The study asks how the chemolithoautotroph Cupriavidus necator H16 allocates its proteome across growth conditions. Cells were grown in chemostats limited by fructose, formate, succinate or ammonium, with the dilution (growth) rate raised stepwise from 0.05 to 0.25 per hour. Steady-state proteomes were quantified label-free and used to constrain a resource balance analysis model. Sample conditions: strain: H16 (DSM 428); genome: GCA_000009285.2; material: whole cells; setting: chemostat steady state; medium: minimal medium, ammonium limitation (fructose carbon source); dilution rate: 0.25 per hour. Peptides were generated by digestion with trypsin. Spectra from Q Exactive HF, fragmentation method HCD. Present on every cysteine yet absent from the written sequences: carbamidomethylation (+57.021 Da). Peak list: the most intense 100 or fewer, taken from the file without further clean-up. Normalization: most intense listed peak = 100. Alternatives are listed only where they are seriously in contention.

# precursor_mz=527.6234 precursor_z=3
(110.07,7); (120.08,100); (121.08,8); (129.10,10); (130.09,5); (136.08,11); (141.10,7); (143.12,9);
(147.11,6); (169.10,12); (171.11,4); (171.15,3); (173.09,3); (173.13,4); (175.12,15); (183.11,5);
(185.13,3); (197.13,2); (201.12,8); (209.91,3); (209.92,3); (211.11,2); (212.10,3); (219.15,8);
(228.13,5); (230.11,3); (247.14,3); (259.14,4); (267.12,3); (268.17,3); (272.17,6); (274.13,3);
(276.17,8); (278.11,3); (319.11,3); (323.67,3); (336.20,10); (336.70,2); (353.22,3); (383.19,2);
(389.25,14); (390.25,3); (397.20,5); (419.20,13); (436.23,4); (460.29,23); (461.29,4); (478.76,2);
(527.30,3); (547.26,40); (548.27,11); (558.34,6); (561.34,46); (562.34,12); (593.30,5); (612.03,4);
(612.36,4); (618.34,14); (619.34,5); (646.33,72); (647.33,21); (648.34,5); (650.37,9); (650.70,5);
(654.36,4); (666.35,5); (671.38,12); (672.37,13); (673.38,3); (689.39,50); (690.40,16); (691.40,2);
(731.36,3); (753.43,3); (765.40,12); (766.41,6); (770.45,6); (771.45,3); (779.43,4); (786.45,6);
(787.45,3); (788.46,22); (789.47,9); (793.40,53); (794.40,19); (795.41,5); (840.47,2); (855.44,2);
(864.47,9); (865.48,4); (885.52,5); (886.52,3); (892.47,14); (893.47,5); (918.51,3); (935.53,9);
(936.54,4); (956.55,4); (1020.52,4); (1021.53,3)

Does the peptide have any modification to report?
No, none.

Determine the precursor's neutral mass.
1579.848 Da, which is the difference m/z − 1.00728 multiplied by 3.

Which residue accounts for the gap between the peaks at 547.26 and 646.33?
The residue mass of valine (V) is 99.07, which matches the gap of 99.07.

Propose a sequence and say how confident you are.
RFDQVFVQTALTR
Est. probability: 0.99

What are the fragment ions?
F immonium = 120.08, F immonium isotope = 121.08, int(TA) = 173.09, y1 = 175.12, int(AL) = 185.13, int(QT-H2O) = 212.10, int(VF-CO) = 219.15, int(QV) = 228.13, int(QT) = 230.11, int(VF) = 247.14, y2-NH3 = 259.14, b4^2 = 274.13, y2 = 276.17, b5^2 = 323.67, y6-H2O^2 = 336.20, y6-H2O^2 isotope = 336.70, y3 = 389.25, y3 isotope = 390.25, b6^2 = 397.20, b3 = 419.20, y4 = 460.29, y4 isotope = 461.29, b4 = 547.26, b4 isotope = 548.27, y5 = 561.34, y5 isotope = 562.34, a5 = 618.34, a5 isotope = 619.34, b5 = 646.33, b5 isotope = 647.33, b5 2nd isotope = 648.34, y6-H2O = 671.38, y6-NH3 = 672.37, y6-NH3 isotope = 673.38, y6 = 689.39, y6 isotope = 690.40, y6 2nd isotope = 691.40, a6 = 765.40, a6 isotope = 766.41, y7-H2O = 770.45, y7-H2O isotope = 771.45, y7 = 788.46, y7 isotope = 789.47, b6 = 793.40, b6 isotope = 794.40, b6 2nd isotope = 795.41, a7 = 864.47, a7 isotope = 865.48, b7 = 892.47, b7 isotope = 893.47, y8 = 935.53, y8 isotope = 936.54, b8 = 1020.52, b8 isotope = 1021.53

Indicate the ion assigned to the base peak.
What appears at m/z 120.08 is F immonium, namely the immonium ion of phenylalanine.

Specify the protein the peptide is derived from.
Flp pilus assembly ATPase (cpaE2, Q0K4T7), residues 207 to 219.

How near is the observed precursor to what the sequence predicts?
Referenced to the computed m/z of 527.6230, the error is +0.8 ppm.